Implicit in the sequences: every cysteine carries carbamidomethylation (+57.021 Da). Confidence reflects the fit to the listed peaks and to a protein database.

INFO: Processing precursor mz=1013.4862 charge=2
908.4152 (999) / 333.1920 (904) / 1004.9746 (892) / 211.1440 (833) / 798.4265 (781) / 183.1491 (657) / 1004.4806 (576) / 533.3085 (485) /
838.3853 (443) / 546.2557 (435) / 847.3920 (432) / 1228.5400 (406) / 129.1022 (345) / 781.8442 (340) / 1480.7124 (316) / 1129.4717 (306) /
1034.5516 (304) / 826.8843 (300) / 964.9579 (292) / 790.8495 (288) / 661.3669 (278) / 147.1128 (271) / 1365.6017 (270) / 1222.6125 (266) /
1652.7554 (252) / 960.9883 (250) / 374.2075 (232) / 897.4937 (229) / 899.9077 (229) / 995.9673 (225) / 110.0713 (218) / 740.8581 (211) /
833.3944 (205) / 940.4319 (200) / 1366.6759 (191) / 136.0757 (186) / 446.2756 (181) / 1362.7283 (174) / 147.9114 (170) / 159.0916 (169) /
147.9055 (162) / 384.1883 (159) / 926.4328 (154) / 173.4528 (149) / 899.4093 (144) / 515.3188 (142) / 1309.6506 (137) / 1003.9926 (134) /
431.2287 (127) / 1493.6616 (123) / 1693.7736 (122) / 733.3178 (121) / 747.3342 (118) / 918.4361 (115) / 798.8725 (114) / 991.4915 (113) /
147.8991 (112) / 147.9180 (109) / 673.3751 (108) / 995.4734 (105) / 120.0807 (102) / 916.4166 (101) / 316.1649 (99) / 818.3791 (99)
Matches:
- PLYGDNGSGMHVHQSIWK: high
Formula: C90H132N26O26S | Calculated mass: 2024.9527 Da | Precursor error: +2.5 ppm | Explained intensity: 82% | Protein match: Glutamine synthetase (glnA, A0AA86E056) | Location: 265-282
Explained peaks: [(147.11, "y1"), (333.19, "y2"), (446.28, "y3"), (533.31, "y4"), (661.37, "y5"), (798.43, "y6"), (897.49, "y7"), (1034.55, "y8"), (1222.61, "y10"), (1309.65, "y11"), (1366.68, "y12"), (1480.71, "y13"), (740.86, "y13^2+"), (1652.76, "y15"), (826.88, "y15^2+"), (908.42, "y16^2+"), (964.96, "y17^2+"), (211.14, "b2"), (374.21, "b3"), (431.23, "b4"), (546.26, "b5"), (1129.47, "b11"), (1228.54, "b12"), (1365.60, "b13"), (1493.66, "b14"), (747.33, "b14^2+"), (790.85, "b15^2+"), (1693.77, "b16"), (847.39, "b16^2+"), (940.43, "b17^2+"), (129.10, "y1-H2O"), (316.16, "y2-NH3"), (899.41, "y16-H2O^2+"), (899.91, "y16-NH3^2+"), (781.84, "b15-H2O^2+"), (838.39, "b16-H2O^2+"), (183.15, "a2"), (1004.48, "p-H2O^2+"), (1004.97, "p-NH3^2+"), (110.07, "imm(H)"), (136.08, "imm(Y)"), (159.09, "imm(W)")]

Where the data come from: The study's record names Sulfurospirillum multivorans and Sulfurospirillum cavolei NBRC 109482. Experimental condition: material: cells; extract: crude extract, short SDS gel cleanup. Digestion was done with trypsin. The peptide ions were fragmented by HCD; the mass spectrometer was Orbitrap Fusion.